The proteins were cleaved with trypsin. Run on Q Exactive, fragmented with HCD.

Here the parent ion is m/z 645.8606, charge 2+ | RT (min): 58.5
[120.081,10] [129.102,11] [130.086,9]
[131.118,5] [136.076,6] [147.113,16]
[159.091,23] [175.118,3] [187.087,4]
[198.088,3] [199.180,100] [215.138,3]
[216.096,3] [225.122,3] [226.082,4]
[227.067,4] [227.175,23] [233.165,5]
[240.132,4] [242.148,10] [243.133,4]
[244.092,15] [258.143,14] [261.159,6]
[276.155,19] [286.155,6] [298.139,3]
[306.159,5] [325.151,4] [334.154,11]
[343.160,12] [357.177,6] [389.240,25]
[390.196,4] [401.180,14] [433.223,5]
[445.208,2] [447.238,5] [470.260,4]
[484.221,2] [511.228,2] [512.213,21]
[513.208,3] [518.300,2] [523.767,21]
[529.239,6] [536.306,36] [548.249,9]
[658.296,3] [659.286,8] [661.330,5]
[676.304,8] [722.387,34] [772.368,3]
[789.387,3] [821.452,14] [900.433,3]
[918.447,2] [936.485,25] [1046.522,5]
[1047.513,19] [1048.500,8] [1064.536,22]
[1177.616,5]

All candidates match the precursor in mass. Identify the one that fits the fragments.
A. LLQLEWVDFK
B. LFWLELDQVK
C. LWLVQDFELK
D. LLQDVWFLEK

D fits best.

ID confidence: 99%
Peak labels: a2 199.180 | y4 536.306 | y5 722.387 | y7 936.485 | y3 389.240 | imm W 159.091 | b2 227.175 | y8 1064.536 | y8-18^2+ 523.767 | y8-17 1047.513 | y2 276.155 | y1 147.113 | QD internal 244.092 | y2-18 258.143 | y6 821.452 | DVW internal 401.180 | QDV internal 343.160 | y1-18 129.102 | WF internal 334.154 | imm F 120.081 | LQ internal 242.148 | y1-17 130.086 | DVWF internal 548.249 | FL internal 261.159 | QDVW internal 529.239 | VW internal 286.155 | LQD internal 357.177 | y9 1177.616 | VWF internal 433.223 | FL-28 internal 233.165 | WF-28 internal 306.159 | WFL internal 447.238 | y8-18 1046.522 | LE internal 243.133 | b4 470.260 | LE-18 internal 225.122 | QD-28 internal 216.096 | LE-28 internal 215.138 | y4-18 518.300